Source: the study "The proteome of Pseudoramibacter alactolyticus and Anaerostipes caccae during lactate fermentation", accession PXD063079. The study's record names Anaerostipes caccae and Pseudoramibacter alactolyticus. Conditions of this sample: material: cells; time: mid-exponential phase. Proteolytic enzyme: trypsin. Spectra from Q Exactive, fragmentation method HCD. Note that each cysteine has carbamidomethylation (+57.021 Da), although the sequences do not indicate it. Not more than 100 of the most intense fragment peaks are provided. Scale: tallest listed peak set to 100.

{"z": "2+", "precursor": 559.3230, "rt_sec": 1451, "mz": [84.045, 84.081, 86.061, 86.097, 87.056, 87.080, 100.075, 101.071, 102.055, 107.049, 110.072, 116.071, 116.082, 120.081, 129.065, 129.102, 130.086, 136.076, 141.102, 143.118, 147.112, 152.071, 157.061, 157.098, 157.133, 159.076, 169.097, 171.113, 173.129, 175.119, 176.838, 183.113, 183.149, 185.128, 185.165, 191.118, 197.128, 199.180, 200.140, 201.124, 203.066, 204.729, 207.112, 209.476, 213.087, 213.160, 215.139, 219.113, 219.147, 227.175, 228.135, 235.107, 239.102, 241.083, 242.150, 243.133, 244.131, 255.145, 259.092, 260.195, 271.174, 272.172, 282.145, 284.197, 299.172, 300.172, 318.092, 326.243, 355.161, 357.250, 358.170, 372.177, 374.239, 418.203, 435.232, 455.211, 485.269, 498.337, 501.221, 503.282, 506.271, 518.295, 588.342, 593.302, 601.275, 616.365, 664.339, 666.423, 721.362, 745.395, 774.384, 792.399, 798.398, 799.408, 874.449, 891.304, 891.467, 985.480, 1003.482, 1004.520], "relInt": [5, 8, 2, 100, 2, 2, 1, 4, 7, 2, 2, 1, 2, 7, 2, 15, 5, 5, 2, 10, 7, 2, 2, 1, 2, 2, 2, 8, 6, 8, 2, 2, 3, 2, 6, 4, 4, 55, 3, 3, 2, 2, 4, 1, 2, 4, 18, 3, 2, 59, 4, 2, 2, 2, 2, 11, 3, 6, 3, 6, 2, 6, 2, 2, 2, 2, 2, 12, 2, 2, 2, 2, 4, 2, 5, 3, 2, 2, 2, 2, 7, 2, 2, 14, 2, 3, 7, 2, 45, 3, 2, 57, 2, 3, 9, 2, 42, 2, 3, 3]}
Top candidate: LLVAGASAYPR
How sure: 99%
Modified residues: none | Chemical formula: C51H84N14O14 | Theoretical neutral mass: 1116.6291 Da | Precursor error: +2.1 ppm | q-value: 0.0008 | Organism: Pseudoramibacter alactolyticus | Observed mass: 1116.631 Da
Fragment ions: 86.097: immonium L/I, 101.071: int AG-CO, 129.065: int AG, 136.076: immonium Y, 143.118: int VA-CO, 159.076: int AS, 171.113: int VA, 175.119: y1, 185.165: int LV-CO, 199.180: a2, 207.112: int AY-CO, 213.160: int LV, 227.175: b2, 228.135: int VAG, 235.107: int AY, 255.145: y2-NH3, 272.172: y2, 284.197: int LVA, 299.172: int VAGA, 326.243: b3, 418.203: y3-NH3, 435.232: y3, 506.271: y4, 593.302: y5, 664.339: y6, 721.362: y7, 774.384: y8-H2O, 792.399: y8, 891.467: y9